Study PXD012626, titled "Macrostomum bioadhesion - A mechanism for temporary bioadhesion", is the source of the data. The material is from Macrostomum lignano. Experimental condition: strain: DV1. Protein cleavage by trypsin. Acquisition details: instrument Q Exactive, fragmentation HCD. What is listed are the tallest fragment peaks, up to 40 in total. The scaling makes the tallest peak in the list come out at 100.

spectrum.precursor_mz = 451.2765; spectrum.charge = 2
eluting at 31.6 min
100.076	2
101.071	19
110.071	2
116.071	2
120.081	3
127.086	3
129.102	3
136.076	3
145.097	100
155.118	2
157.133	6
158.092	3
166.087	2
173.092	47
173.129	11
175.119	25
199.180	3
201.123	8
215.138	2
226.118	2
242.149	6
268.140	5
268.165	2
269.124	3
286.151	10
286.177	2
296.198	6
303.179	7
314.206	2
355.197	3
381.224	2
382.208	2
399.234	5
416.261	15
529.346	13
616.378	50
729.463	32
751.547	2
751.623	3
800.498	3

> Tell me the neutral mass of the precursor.
900.538 Da [(m/z − 1.00728) × 2].

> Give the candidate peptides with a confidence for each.
TALSIIQR
P(correct): 0.99
Competing matches: nothing close

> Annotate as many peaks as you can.
101.071 Q immonium
145.097 a2
158.092 y1-NH3
173.092 b2
173.129 internal LS-CO
175.119 y1
201.123 internal LS
242.149 internal IQ
268.165 b3-H2O
286.151 y2-NH3
286.177 b3
296.198 internal LSI-H2O
303.179 y2
314.206 internal LSI
355.197 b4-H2O
399.234 y3-NH3
416.261 y3
529.346 y4
616.378 y5
729.463 y6
800.498 y7